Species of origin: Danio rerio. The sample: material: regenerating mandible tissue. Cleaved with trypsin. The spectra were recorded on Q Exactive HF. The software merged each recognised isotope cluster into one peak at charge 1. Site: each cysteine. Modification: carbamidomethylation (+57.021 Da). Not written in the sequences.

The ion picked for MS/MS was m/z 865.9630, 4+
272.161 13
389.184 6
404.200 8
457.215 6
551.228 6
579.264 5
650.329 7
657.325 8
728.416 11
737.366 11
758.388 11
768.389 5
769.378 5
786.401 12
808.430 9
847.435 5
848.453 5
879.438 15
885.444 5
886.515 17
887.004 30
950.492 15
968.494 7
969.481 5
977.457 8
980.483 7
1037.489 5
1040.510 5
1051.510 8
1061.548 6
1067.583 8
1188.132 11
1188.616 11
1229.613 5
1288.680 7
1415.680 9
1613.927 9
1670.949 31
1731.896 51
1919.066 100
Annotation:
y17: 1919.066
y15: 1670.949
y16++: 886.515
b3: 272.161
b9: 786.401
y22++: 1188.616
y14: 1613.927
b12-H2O: 1067.583
b11-H2O: 968.494
y24++: 1288.680
b9-H2O: 768.389
Rank 1: SIAAGGTDIVTVDGAN(+0.98)VFTGGLNNYLLRPIIAEK
Probability correct: 40%
Could also be: SIAAGGTDIVTVDGANVFTGGLNNYLLRPIIAEK selected as M+1 5%
The extra dalton could be deamidation or an isotope peak.